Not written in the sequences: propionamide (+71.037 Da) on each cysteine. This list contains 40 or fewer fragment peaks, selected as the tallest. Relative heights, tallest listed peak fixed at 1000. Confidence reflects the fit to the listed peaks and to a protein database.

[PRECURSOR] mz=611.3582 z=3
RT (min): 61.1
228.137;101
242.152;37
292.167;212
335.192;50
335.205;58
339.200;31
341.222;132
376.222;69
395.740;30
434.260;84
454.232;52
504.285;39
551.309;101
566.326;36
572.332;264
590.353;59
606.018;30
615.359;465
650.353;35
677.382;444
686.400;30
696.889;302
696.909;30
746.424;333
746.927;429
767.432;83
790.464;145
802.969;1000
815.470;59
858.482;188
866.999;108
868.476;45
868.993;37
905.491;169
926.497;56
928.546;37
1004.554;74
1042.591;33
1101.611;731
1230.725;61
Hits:
#1 VQIVYKPVDLSK[+27.9949]VTSK (medium)
#2 VQIVYKPVDLS[+27.9949]KVTSK (very low)
Localization is not certain.
Protein match: Microtubule-associated protein tau (MAPT, P10636); Precursor neutral mass: 1831.053 Da
Fragment matches (best match): 335.192 -> y3, 434.260 -> y4, 590.353 -> y5, 677.382 -> y6, 339.200 -> y6++, 790.464 -> y7, 395.740 -> y7++, 905.491 -> y8, 1004.554 -> y9, 1101.611 -> y10, 551.309 -> y10++, 615.359 -> y11++, 696.889 -> y12++, 746.424 -> y13++, 802.969 -> y14++, 866.999 -> y15++, 228.137 -> b2, 341.222 -> b3, 1042.591 -> b9, 572.332 -> y5-H2O, 858.482 -> y15-NH3++, 292.167 -> YK internal, 376.222 -> IVY internal, 504.285 -> QIVY internal, 746.927 -> y13++ 13C

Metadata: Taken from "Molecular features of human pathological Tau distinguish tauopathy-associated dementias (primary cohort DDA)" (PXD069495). This sample is of Homo sapiens origin. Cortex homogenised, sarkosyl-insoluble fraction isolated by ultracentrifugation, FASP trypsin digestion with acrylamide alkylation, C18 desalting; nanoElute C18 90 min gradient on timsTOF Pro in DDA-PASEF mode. Conditions of this sample: material: cerebral cortex; clinical group: chronic traumatic encephalopathy; extract: sarkosyl-insoluble fraction. The digesting enzyme was trypsin. Spectra were acquired on timsTOF Pro.